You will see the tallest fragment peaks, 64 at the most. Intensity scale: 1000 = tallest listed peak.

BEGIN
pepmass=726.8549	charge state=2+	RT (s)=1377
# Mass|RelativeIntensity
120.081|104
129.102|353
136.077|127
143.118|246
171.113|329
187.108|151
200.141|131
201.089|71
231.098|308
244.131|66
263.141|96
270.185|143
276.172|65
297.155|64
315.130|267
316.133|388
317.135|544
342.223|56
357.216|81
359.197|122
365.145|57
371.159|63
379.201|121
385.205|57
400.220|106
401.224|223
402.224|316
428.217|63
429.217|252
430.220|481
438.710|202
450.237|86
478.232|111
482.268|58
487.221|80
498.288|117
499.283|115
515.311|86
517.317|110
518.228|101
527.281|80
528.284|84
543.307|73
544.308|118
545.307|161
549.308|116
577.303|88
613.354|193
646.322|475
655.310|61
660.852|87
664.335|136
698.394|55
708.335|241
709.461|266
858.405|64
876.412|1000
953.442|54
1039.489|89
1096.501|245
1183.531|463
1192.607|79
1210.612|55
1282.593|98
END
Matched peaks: 231.10: y2, 359.20: y3, 664.34: y6, 876.41: y8, 438.71: y8^2, 1039.49: y9, 1096.50: y10, 1183.53: y11, 1282.59: y12, 171.11: b2, 270.19: b3, 357.22: b4, 577.30: b6, 646.32: y6-H2O, 858.41: y8-H2O, 143.12: a2, 549.31: a6, 244.13: int(VSG), 371.16: int(PDGT), 518.23: int(PDGTF), 120.08: imm(F), 136.08: imm(Y)
Best hit: GIVSGYPDGTFKPD (0.99)
Elemental formula: C66H97N15O22; Calculated mass: 1451.6933 Da; Precursor error: +1.4 ppm; Explained intensity: 43%; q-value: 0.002; Specificity: one end was not made by the enzyme

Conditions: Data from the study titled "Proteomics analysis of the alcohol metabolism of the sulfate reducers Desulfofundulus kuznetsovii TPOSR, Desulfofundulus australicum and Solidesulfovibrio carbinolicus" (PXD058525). Sample details: organism: Desulfofundulus kuznetsovii; strain: TPOSR; material: cells; genotype: wild type; treatment: electron donor: lactate (control); dose: 20 mM; time: mid-exponential phase; setting: 55 °C. Proteins were digested with trypsin. Instrument = Orbitrap Exploris 480; fragmentation = HCD.